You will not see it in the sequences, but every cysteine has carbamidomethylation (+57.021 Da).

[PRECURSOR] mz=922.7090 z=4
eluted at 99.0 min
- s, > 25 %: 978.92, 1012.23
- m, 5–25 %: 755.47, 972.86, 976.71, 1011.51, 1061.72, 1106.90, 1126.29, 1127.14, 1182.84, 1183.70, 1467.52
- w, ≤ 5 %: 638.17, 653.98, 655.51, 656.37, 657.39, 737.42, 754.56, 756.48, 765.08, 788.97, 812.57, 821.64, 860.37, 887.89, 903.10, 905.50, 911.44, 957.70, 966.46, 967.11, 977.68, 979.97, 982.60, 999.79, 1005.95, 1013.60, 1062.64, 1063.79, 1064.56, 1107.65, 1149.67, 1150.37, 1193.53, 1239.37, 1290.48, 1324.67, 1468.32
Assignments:
765.08,y(13)^2
821.64,y(14)^2
903.10,y(15)^2
976.71,y(16)^2
1012.23,y(17)^2
1061.72,y(18)^2
1126.29,y(19)^2
1239.37,y(21)^2
1467.52,y(27)^2
978.92,y(27)^3
1011.51,y(28)^3
656.37,b(7)
755.47,b(8)
1182.84,y(20)^2 or y(33)^3
657.39,b(7) isotope
756.48,b(8) isotope
Match: AAVEEGVVPGGGSTLIEVAM[Oxidation]YLDTIDTSKLSYEEK (0.99)
Modifications: oxidation on M20 | Elemental formula: C161H259N37O59S | Share of listed intensity explained: 73% | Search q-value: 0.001 | Protein: Chaperonin GroEL (groEL, P0C923) | Protein's organism: Borreliella burgdorferi | Observed mass: 3686.807 Da | Residues the ladder does not order: A1-V7, P9-T14, D23-K35

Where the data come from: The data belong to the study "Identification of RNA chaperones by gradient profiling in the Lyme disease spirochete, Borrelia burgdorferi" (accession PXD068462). Sample from Borreliella burgdorferi. Experimental condition: run type: fraction series; strain: B31-5A4; material: cell lysate; medium: BSK-II medium; extract: glycerol gradient 10-40% fraction; fraction: fraction 7. The peptides come from proteins digested with trypsin. Spectra were recorded on LTQ Orbitrap Velos using CID fragmentation. Low-resolution MS/MS; allow 0.5 m/z on fragment masses.